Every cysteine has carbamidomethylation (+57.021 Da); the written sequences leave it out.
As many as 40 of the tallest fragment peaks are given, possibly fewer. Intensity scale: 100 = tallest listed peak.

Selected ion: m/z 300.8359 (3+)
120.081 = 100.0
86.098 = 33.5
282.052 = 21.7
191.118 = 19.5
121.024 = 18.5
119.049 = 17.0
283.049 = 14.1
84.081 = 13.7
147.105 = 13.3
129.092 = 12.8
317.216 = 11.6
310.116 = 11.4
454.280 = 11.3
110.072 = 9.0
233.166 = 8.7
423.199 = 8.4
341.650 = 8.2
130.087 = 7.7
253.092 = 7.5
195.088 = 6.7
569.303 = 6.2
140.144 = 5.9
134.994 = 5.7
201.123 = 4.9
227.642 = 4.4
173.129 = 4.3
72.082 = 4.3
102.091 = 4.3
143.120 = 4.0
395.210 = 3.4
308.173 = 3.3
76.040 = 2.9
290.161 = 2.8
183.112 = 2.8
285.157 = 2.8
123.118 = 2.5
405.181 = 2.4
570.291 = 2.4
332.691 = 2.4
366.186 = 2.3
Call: AFLDHGLK
P(correct): 0.90
Monoisotopic mass: 899.4865 Da
Intensity explained: 61%
Backbone bonds with an ion: 3 of 7
From protein: DNA-directed RNA polymerase subunit beta (rpoB, Q04IK6)
Residues: 39-46
Organism: Streptococcus pneumoniae
Residues whose order the peaks leave open: A1-L3, G6-K8
Peaks accounted for: 84.081 immonium K-NH3 | 86.098 immonium L/I | 110.072 immonium H | 120.081 immonium F | 130.087 y1-NH3 | 191.118 a2 | 195.088 internal-HG | 227.642 y4^2+ | 253.092 internal-DH | 285.157 y5^2+ | 308.173 internal-HGL | 310.116 internal-DHG | 317.216 y3 | 332.691 y6-H2O^2+ | 423.199 internal-LDHG | 454.280 y4 | 569.303 y5

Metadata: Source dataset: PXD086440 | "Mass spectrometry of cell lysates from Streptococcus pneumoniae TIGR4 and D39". Species in the dataset: Streptococcus pneumoniae TIGR4 and Streptococcus pneumoniae D39. Experimental condition: strain: TIGR4; genotype: wild type; material: cell lysate; extract: size-exclusion fractions 4-5, >10 kDa, SDS-PAGE band. Digestion was done with trypsin. Which instrument? Q Exactive HF.